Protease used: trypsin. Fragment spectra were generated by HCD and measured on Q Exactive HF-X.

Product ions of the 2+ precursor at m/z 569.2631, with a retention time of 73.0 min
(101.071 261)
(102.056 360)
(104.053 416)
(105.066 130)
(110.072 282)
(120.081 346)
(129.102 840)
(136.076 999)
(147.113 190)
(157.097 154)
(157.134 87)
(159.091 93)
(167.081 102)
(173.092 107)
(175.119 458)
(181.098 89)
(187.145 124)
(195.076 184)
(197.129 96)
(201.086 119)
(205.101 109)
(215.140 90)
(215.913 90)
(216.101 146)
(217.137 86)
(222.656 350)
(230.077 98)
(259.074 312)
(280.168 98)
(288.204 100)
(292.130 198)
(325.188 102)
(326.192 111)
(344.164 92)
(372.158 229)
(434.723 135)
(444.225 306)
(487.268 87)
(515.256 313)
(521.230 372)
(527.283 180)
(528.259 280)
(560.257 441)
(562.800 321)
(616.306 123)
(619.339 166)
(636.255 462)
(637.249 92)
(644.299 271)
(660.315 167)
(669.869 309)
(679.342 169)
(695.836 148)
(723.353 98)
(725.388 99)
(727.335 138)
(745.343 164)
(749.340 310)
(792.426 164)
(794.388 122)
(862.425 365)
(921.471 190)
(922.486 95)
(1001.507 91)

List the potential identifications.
{"QM(+15.99)LLDWC(+57.02)R": "99%"}

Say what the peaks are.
{"a1": 101.07, "immonium M": 104.05, "immonium W": 159.09, "y1": 175.12, "b2-NH3": 259.07, "b3-CH4SO": 325.19, "b3-NH3": 372.16, "y3": 521.23, "prec-H2O^2": 560.26, "y4": 636.26, "y5": 749.34, "y6": 862.43}

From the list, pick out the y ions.
y1, y3, y4, y5 and y6.

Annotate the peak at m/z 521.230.
m/z 521.230: y3, the last 3 residues (WCR), charge 1+.